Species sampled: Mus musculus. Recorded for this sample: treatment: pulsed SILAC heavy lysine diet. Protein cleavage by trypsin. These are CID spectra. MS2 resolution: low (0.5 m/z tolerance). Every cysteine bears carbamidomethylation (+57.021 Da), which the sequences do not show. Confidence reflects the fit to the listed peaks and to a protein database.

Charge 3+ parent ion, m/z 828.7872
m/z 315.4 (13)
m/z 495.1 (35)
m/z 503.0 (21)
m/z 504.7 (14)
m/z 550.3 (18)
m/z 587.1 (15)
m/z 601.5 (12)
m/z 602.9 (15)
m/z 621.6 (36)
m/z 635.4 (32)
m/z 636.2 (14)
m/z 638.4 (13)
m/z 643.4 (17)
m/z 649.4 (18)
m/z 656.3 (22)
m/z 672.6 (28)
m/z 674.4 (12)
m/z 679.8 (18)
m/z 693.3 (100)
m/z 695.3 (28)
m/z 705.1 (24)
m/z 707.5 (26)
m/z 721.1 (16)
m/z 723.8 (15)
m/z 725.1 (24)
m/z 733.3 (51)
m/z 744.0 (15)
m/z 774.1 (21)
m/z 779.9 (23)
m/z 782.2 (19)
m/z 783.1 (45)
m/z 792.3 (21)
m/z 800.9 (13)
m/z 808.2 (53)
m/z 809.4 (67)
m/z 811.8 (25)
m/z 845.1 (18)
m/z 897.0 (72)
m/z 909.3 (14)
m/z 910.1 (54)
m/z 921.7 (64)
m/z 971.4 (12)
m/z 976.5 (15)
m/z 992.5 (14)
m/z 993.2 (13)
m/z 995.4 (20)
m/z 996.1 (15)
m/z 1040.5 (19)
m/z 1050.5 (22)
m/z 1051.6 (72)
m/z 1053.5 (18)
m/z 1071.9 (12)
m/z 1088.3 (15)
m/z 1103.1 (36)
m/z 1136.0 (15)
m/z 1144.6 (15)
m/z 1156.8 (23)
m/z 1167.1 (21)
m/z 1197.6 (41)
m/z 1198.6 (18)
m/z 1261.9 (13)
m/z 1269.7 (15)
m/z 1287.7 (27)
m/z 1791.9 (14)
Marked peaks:
  495.1 y4
  693.3 y6 +PT
  808.2 y7 +D
  1050.5 y9 +EL
  1197.6 y10 +F
  1051.6 y19++
  674.4 b7
  1287.7 b13
  1791.9 b17
  995.4 b19++ +PT
  1167.1 b22++ +TLQ
  635.4 b13-H2O++
  656.3 y11++ or b7-H2O
  897.0 b17++ or y16-H2O++
  1198.6 y10 isotope
Likeliest peptide: LVAVPHGNDIASLFELDPTTLQK(+6)
Conf.: probable
Molecular formula: C106[13C]6H180N28O35
Share of listed intensity explained: 34%
Backbone bonds with an ion: 8 of 22
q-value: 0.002
Protein match: Inositol 1,4,5-trisphosphate-gated calcium channel ITPR3 (Itpr3, P70227)
Location: 354-376
Species: Mus musculus